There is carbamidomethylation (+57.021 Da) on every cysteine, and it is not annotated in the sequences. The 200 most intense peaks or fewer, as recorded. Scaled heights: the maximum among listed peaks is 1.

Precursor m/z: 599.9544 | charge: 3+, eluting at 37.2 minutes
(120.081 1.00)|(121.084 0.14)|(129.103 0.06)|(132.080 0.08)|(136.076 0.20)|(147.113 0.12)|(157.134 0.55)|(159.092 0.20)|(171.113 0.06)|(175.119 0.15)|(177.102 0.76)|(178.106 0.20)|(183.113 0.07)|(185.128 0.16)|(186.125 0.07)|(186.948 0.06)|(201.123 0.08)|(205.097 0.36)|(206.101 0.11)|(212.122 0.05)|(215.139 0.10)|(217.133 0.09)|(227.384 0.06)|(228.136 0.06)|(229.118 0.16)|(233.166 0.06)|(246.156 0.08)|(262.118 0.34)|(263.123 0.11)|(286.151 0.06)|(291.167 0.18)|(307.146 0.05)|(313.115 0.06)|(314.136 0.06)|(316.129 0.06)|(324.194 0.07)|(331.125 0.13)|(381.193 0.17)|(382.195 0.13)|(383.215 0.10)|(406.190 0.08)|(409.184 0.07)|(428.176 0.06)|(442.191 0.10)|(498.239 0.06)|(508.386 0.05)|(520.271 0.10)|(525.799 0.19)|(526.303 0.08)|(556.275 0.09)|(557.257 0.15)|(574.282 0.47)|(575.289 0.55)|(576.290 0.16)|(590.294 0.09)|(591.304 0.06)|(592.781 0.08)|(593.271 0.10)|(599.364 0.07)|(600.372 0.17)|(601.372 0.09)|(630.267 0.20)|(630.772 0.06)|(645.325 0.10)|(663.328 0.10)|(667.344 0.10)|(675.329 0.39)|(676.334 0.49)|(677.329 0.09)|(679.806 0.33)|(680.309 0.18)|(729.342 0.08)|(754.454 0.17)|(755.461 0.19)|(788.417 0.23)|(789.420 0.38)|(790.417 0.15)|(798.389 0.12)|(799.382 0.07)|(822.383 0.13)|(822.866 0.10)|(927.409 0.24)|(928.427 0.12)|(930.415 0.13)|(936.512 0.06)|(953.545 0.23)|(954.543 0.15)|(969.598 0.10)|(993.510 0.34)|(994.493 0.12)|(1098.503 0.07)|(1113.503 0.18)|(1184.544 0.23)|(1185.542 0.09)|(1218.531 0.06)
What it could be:
  ALTDNVAWEMFHHAR, 0.99
Modified residues: none; Elemental formula: C80H116N24O22S; Backbone bonds with an ion: 9 of 14; Protein: Ribosomal RNA large subunit methyltransferase G (rlmG, Q8XAK8); Residues: 313-327; Observed mass: 1796.841 Da
Peak labels:
175.119 → y1
246.156 → y2
383.215 → y3
520.271 → y4
667.344 → y5
798.389 → y6
1113.503 → y8
557.257 → y8++
1184.544 → y9
592.781 → y9++
185.128 → b2
157.134 → a2
313.115 → internal-TDN-H2O
331.125 → internal-TDN
120.081 → Imm-F
159.092 → Imm-W
121.084 → Imm-F isotope
1185.542 → y9 isotope

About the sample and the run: Species listed for the study: Escherichia coli and Saccharomyces cerevisiae. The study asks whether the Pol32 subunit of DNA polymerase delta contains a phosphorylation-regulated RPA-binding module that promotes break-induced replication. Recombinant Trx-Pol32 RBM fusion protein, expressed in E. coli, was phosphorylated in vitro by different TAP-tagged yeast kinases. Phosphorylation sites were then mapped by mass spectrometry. Conditions of this sample: material: recombinant Trx-Pol32 RBM (aa 248-264) fusion protein expressed in E. coli; treatment: in vitro kinase reaction with TAP-tagged Rim11. The digestion used trypsin. Fragmentation: HCD; instrument: Orbitrap Exploris 480.